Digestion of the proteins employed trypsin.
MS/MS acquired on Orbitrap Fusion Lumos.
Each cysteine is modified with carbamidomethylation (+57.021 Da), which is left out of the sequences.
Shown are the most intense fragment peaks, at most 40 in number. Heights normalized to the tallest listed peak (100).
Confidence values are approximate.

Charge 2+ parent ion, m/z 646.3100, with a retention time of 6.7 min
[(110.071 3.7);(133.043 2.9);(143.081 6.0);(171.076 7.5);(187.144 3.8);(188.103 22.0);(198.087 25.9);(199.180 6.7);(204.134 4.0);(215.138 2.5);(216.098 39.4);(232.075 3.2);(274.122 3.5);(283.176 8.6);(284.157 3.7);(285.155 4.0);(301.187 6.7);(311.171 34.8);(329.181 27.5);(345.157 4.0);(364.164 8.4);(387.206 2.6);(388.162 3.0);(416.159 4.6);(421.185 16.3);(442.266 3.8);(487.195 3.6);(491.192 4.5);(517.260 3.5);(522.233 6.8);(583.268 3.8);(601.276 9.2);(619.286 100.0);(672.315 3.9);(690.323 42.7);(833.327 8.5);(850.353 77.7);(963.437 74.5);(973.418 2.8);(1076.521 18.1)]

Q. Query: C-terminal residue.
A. Lysine (K)

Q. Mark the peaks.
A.
mz,ion
204.13,y2 +GK
364.16,y3 +C
421.19,y4 +G
522.23,y5 +T
619.29,y6 +P
690.32,y7 +A
850.35,y8 +C
963.44,y9 +I
1076.52,y10 +I
216.10,b2 +NT
329.18,b3 +I
442.27,b4 +I
601.28,y6-H2O
672.32,y7-H2O
833.33,y8-NH3
198.09,b2-H2O
311.17,b3-H2O
188.10,a2
301.19,a3
187.14,internal-TI-CO
215.14,internal-TI
232.08,internal-CA
274.12,internal-IC
345.16,internal-ICA
387.21,internal-IIC
416.16,internal-PTGC
133.04,imm. C(cam)

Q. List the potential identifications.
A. NTIICAPTGCGK [firm]

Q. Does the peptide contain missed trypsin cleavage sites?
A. No missed sites.